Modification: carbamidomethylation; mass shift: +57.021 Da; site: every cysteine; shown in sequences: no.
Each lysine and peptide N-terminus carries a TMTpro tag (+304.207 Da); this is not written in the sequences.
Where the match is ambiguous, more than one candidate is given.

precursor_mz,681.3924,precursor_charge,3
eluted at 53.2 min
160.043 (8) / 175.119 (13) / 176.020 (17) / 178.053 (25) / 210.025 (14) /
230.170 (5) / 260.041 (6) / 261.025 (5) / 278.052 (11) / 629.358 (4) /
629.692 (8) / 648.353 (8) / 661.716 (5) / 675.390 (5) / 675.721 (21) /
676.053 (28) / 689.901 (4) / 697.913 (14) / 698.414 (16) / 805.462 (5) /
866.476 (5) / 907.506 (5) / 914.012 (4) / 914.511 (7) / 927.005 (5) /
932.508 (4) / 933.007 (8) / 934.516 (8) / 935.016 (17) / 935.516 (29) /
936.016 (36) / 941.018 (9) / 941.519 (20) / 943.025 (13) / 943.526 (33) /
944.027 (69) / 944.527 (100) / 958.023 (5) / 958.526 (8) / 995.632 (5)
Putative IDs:
* EVDRNEGLKFAR (good)
Calculated monoisotopic mass: 2041.1566 Da
Error: -0.6 ppm
Intensity explained: 18%
Cleavages seen: 3 of 11
From protein: Ras-related protein Rab-18 (Rab18, P35293)
Species: Mus musculus
Ions assigned:
ion	m/z
y1 +R	175.119
y6	995.632
y9^2+ +RNE	697.913
b3 +EVD	648.353
prec-H2O^3+	675.390
prec-NH3^3+	675.721
prec-NH3^3+ 13C	676.053
y9^2+ 13C	698.414

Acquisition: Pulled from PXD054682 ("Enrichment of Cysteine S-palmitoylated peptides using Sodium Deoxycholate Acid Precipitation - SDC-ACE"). Organisms in this study: Acyrthosiphon pisum and Mus musculus. The enzyme used for digestion was trypsin. The peptide ions were fragmented by HCD.